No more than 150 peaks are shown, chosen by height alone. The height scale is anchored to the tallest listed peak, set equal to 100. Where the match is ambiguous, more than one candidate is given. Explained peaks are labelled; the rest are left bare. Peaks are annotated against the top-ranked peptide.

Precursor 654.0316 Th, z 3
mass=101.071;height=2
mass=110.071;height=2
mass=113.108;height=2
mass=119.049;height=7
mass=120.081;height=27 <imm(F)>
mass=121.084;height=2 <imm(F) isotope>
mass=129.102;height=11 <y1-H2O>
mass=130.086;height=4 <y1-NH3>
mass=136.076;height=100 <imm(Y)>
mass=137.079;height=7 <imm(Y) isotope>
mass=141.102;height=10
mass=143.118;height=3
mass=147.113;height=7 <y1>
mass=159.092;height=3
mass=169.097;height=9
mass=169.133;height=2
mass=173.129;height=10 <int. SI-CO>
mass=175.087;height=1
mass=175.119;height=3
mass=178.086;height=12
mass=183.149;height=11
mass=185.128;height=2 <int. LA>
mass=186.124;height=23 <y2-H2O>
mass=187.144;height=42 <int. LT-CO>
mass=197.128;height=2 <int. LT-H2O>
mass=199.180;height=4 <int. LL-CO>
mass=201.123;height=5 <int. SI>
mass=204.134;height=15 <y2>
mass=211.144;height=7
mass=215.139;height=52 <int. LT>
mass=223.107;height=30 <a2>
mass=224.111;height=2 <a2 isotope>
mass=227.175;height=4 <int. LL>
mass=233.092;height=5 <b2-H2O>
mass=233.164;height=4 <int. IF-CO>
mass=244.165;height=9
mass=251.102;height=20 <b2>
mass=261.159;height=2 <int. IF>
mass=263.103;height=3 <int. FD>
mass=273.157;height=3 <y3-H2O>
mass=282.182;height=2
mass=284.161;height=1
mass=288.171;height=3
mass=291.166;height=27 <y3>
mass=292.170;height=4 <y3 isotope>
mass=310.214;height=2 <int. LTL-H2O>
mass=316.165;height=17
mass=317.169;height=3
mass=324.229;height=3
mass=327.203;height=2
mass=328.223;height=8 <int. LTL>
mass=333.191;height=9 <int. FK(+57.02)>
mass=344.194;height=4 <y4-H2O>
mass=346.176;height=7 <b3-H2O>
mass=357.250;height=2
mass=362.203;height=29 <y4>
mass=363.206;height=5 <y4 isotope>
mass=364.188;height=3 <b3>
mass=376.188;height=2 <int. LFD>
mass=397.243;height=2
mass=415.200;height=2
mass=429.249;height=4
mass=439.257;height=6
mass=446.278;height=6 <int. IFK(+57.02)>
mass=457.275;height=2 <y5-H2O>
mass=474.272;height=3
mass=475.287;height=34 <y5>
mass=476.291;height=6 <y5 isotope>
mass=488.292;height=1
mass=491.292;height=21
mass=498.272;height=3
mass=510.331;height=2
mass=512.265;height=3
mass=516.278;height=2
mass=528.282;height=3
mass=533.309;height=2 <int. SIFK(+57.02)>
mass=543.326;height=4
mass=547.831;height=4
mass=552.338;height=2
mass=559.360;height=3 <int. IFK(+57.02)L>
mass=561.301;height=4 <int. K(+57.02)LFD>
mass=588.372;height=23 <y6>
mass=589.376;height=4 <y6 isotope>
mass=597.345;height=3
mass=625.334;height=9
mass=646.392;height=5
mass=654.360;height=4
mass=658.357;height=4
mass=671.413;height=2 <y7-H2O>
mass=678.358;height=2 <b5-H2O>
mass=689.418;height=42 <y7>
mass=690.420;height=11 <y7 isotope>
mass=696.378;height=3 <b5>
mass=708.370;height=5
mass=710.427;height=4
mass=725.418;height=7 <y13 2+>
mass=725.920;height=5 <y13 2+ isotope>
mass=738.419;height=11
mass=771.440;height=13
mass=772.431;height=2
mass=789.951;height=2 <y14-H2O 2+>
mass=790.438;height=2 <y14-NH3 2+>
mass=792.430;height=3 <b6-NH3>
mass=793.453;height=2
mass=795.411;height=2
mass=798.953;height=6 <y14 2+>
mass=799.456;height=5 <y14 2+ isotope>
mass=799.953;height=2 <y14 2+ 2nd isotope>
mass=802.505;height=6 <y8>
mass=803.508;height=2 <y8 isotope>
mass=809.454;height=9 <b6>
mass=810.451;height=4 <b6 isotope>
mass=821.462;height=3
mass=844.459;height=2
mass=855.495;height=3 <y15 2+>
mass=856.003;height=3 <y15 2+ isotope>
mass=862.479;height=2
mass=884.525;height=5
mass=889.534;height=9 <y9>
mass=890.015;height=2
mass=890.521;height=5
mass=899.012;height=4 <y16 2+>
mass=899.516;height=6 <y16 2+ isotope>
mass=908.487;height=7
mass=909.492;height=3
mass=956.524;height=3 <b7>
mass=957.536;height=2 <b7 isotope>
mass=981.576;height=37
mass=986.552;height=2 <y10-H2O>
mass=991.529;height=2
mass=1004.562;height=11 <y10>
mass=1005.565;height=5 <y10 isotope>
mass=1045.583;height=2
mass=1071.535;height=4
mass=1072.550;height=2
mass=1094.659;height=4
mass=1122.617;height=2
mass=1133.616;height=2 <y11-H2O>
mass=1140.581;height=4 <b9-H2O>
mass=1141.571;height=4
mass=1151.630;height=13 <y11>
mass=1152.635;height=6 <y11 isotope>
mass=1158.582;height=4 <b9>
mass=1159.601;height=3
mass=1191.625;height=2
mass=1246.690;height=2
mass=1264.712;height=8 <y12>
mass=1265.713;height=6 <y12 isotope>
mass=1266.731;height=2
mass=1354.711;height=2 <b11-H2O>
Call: YSIFK(+57.02)LFDSLTLLASGK (confidence 0.90)
Modified residues: carbamidomethylation on K5; Chemical formula: C93H146N20O26; Calculated monoisotopic mass: 1959.0717 Da; Share of listed intensity explained: 70%; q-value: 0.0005; Protein's organism: Mus musculus; Observed mass: 1959.073 Da; Residues whose order the peaks leave open: none

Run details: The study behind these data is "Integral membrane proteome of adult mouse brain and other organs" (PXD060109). Sample species: Mus musculus. Label-free quantitative proteomics of integral membrane fractions from brain and other organs of adult wild-type mice, used to compare the abundance of calcium transport systems (PMCA, NCX, SERCA) across tissues. There is one run per tissue. Sample details: genotype: wild type; material: kidney; extract: integral membrane fraction (carbonate-extracted); time: adult. The proteins underwent trypsin digestion.